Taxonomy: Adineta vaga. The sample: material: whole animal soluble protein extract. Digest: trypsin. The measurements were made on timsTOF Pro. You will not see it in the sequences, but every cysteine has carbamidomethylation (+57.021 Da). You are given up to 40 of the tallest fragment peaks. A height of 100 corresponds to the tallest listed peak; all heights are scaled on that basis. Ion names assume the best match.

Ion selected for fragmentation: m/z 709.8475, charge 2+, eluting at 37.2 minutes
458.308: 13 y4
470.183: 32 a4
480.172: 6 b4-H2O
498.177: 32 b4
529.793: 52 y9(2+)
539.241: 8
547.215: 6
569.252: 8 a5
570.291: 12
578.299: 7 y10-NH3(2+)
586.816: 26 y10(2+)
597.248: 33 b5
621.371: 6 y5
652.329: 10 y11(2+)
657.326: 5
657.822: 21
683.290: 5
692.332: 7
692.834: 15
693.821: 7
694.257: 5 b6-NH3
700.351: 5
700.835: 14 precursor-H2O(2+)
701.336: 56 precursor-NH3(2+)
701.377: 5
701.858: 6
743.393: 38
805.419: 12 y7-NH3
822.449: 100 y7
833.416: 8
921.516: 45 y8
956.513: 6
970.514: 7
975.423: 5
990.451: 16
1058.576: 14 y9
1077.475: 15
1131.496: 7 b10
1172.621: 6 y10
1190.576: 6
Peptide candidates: {"DMNHVNSYGIIR": 0.99}
Modified residues: none
Elemental formula: C60H95N19O19S
Theoretical neutral mass: 1417.6772 Da
Mass error: +2.3 ppm
Backbone bonds with an ion: 8 of 11
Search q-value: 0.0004
Precursor neutral mass: 1417.680 Da
Order taken from the database: N6-S7, G9-I10, I11-R12